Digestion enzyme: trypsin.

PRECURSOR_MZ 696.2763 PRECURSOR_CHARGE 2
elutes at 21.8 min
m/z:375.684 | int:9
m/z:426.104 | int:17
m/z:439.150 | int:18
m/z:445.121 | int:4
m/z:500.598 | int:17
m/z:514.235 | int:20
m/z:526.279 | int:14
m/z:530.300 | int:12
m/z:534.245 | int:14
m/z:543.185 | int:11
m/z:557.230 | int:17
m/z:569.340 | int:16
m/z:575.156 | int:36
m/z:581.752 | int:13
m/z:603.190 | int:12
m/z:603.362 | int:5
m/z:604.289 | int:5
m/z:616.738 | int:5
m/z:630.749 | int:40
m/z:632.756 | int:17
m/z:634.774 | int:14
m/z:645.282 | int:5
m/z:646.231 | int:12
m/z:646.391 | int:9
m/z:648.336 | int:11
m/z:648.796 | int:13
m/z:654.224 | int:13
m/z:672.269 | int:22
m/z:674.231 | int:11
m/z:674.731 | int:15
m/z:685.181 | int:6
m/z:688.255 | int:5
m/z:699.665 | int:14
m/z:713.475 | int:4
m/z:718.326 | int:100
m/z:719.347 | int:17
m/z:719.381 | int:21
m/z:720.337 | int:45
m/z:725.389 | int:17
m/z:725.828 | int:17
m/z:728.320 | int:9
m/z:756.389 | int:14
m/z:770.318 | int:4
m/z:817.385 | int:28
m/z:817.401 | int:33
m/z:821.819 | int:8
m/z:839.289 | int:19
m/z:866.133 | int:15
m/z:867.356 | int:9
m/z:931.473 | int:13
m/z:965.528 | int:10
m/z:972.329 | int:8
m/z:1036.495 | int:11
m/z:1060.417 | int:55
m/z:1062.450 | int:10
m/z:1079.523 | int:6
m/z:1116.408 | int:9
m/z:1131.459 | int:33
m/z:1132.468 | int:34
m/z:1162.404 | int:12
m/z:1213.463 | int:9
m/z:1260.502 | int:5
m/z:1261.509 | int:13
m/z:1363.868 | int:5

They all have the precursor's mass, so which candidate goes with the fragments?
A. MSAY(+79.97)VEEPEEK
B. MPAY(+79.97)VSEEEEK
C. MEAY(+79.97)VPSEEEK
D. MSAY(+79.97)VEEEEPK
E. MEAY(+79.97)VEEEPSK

Candidate C, MEAY(+79.97)VPSEEEK.

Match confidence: 0.99
Interpreted peaks: 534.245 [y4], 718.326 [y6], 817.401 [y7], 1060.417 [y8], 1131.459 [y9], 1260.502 [y10], 630.749 [y10 2+], 575.156 [b4], 674.231 [b5], 1116.408 [b9], 557.230 [y9-H2O 2+], 646.231 [a5], 543.185 [internal-EAY(+79.97)V], 1132.468 [y9 13C]